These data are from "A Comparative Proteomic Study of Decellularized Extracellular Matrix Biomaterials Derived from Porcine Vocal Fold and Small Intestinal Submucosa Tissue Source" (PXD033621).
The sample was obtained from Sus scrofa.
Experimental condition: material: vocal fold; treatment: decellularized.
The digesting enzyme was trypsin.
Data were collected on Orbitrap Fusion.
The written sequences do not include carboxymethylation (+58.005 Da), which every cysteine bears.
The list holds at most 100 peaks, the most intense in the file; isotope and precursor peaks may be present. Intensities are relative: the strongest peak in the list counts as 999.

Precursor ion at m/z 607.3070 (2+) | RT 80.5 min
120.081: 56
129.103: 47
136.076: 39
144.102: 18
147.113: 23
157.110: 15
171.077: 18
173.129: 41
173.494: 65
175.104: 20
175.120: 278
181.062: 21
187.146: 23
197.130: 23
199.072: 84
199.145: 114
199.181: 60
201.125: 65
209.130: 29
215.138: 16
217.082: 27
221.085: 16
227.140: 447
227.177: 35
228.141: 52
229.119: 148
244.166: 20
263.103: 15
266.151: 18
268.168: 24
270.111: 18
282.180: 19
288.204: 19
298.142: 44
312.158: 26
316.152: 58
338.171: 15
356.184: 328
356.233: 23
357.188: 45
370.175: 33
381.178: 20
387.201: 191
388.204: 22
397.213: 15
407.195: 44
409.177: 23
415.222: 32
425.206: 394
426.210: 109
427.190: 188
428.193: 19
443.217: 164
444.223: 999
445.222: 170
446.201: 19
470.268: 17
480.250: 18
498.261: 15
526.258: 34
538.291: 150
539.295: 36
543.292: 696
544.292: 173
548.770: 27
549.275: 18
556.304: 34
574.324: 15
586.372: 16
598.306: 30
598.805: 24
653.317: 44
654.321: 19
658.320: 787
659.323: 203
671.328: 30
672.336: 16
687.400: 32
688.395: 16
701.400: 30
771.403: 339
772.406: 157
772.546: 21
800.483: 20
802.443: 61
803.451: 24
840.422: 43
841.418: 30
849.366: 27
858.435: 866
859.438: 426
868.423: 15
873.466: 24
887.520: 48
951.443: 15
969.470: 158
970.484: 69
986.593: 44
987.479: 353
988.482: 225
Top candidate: (fo)-VVESLDVGPDR - 85%
Mods: formylation on the N-terminus
Formula: C51H84N14O20
Monoisotopic mass: 1212.5986 Da
Measured neutral mass: 1212.599 Da
Residues whose order the peaks leave open: V1-V2, P9-D10
Interpreted peaks:
* 175.120 = y1
* 387.201 = y3
* 444.223 = y4
* 543.292 = y5
* 658.320 = y6
* 771.403 = y7
* 858.435 = y8
* 987.479 = y9
* 227.140 = b2
* 356.184 = b3
* 443.217 = b4
* 556.304 = b5
* 671.328 = b6
* 157.110 = y1-H2O
* 370.175 = y3-NH3
* 426.210 = y4-H2O
* 840.422 = y8-H2O
* 969.470 = y9-H2O
* 209.130 = b2-H2O
* 338.171 = b3-H2O
* 425.206 = b4-H2O
* 538.291 = b5-H2O
* 653.317 = b6-H2O
* 199.145 = a2
* 415.222 = a4
* 598.306 = precursor-H2O²⁺
* 173.129 = internal-SL-CO
* 199.072 = internal-ES-H2O
* 201.125 = internal-SL
* 217.082 = internal-ES
* 229.119 = internal-VE
* 270.111 = internal-GPD
* 298.142 = internal-VES-H2O
* 316.152 = internal-VES
* 228.141 = b2 isotope
* 357.188 = b3 isotope
* 388.204 = y3 isotope
* 539.295 = b5-H2O isotope
* 544.292 = y5 isotope
* 598.805 = precursor-H2O²⁺ isotope
* 654.321 = b6-H2O isotope
* 659.323 = y6 isotope
* 672.336 = b6 isotope
* 772.406 = y7 isotope
* 841.418 = y8-H2O isotope
* 859.438 = y8 isotope
* 988.482 = y9 isotope